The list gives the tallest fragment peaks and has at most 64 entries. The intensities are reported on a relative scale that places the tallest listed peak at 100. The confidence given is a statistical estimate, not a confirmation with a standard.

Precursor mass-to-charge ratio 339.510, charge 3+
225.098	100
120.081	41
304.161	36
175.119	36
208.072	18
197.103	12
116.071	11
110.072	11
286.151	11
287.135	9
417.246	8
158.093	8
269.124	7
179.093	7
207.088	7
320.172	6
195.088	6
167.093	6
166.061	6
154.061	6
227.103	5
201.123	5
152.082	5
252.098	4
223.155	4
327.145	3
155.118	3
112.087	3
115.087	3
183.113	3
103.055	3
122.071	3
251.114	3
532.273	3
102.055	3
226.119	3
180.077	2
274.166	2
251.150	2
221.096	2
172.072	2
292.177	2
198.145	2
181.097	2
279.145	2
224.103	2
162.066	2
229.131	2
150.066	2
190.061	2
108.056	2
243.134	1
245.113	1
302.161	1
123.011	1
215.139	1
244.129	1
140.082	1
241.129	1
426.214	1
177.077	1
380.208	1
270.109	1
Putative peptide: SHIFDIER [firm, 99%]
Modified residues: none
Molecular formula: C45H69N13O14
Theoretical neutral mass: 1015.5087 Da
Matched intensity: 67%
Bond coverage: 5 of 7
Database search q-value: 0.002
Taxon: Drosophila melanogaster
Precursor neutral mass: 1015.508 Da
Identified fragments: 102.055 (imm E), 110.072 (imm H), 112.087 (imm R-NH3), 120.081 (imm F), 158.093 (y(1)-NH3), 175.119 (y(1)), 197.103 (a(2)), 207.088 (b(2)-H2O), 215.139 (internal-IE-CO), 223.155 (internal-HI-CO), 225.098 (b(2)), 243.134 (internal-IE), 251.150 (internal-HI), 286.151 (y(2)-H2O), 287.135 (y(2)-NH3), 304.161 (y(2)), 320.172 (b(3)-H2O), 417.246 (y(3)), 532.273 (y(4))

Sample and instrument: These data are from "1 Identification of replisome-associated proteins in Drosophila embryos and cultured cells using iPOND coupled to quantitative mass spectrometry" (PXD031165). The sample material stems from Drosophila melanogaster. Proteins were proteolysed with trypsin. Ion dissociation was performed by HCD.